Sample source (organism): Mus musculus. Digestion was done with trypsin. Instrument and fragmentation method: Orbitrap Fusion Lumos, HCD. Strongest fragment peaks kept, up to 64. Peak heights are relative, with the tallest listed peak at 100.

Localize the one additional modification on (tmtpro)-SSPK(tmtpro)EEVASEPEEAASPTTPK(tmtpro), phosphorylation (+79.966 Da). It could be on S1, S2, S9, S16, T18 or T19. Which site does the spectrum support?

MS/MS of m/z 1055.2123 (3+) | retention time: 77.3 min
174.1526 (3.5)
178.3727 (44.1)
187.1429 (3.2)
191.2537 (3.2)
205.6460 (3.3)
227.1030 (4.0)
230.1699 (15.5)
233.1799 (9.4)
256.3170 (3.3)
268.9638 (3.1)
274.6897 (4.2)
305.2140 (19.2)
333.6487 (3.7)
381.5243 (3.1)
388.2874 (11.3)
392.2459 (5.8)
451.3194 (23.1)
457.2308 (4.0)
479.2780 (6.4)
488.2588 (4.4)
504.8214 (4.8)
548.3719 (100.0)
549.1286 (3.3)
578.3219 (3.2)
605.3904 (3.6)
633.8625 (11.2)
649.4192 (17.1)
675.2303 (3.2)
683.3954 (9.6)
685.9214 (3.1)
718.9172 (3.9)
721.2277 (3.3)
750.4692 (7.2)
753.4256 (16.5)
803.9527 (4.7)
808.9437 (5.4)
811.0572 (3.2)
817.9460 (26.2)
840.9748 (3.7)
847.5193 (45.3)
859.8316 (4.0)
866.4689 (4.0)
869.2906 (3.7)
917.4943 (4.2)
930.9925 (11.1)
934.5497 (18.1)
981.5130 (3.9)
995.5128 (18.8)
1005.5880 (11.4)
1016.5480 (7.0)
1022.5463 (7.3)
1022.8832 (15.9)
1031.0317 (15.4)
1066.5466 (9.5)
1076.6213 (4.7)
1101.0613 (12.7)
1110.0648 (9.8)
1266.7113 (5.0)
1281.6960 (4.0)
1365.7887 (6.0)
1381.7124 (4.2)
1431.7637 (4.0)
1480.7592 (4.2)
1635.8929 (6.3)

Ion(s) b2 at 479.2780, b6++ at 633.8625 and b7++ at 683.3954: match for S9, no match for S2. Supporting ion data: y6 at 934.5497, y7 at 1005.5880 and y8 at 1076.6213. Fit: S9, not S16. Looking at b2 at 479.2780, b6++ at 633.8625 and b7++ at 683.3954, the match is with S9, not with S1. The site is S9, and the peptide is written (tmtpro)-SSPK(tmtpro)EEVAS(ph)EPEEAASPTTPK(tmtpro).

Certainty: 0.99
Interpreted peaks:
mz,ion
548.3719,y2
847.5193,y5
817.9460,b10-H3PO4++
451.3194,y1
305.2140,tag ion
995.5128,b13-H3PO4++
934.5497,y6
649.4192,y3
753.4256,b9-H3PO4++
1022.8832,p-H3PO4+++ isotope
1031.0317,b14-H3PO4++
1005.5880,y7
633.8625,b6++
930.9925,b12-H3PO4++
1110.0648,b16-H3PO4++
683.3954,b7++
1066.5466,b15-H3PO4++
1022.5463,p-H3PO4+++
750.4692,y4
479.2780,b2
1365.7887,b7
392.2459,b1
1266.7113,b6
504.8214,b4++
1076.6213,y8
274.6897,y2++
866.4689,b11-H3PO4++
227.1030,int EP
1431.7637,y11
718.9172,b8++